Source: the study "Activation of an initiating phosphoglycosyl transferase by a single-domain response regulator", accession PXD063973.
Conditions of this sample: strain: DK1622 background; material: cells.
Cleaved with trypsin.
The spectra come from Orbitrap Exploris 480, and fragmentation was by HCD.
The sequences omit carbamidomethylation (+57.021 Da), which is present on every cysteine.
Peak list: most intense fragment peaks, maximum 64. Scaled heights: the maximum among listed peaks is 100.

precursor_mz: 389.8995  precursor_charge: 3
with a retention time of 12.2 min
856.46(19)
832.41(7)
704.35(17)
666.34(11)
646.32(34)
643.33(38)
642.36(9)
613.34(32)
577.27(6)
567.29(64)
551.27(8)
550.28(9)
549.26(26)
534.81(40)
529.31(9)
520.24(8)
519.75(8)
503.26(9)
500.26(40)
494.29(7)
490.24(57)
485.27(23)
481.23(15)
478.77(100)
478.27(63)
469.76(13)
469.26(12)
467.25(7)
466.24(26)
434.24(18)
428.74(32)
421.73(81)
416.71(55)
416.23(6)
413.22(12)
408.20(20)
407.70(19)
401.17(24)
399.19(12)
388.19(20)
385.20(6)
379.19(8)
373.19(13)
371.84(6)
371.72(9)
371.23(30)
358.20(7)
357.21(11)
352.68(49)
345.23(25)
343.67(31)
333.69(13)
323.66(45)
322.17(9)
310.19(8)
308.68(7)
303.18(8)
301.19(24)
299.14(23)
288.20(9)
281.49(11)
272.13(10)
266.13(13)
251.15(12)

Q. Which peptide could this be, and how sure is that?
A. VLVDKLSHTR, 99%

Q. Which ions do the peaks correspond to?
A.
m/z 478.27: y(8)++
m/z 534.81: y(9)++
m/z 500.26: y(4)+
m/z 428.74: y(7)++
m/z 613.34: y(5)+
m/z 371.23: y(6)++
m/z 856.46: y(7)+
m/z 469.76: y(8)-H2O++ 13C
m/z 413.22: y(3)+
m/z 469.26: y(8)-H2O++
m/z 357.21: int DKL

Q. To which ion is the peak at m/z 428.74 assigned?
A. The peak at m/z 428.74 is the ion y(7)++, which here means the last 7 residues (DKLSHTR), charge 2+.

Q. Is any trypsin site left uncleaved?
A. Yes; the enzyme missed 1, after K5.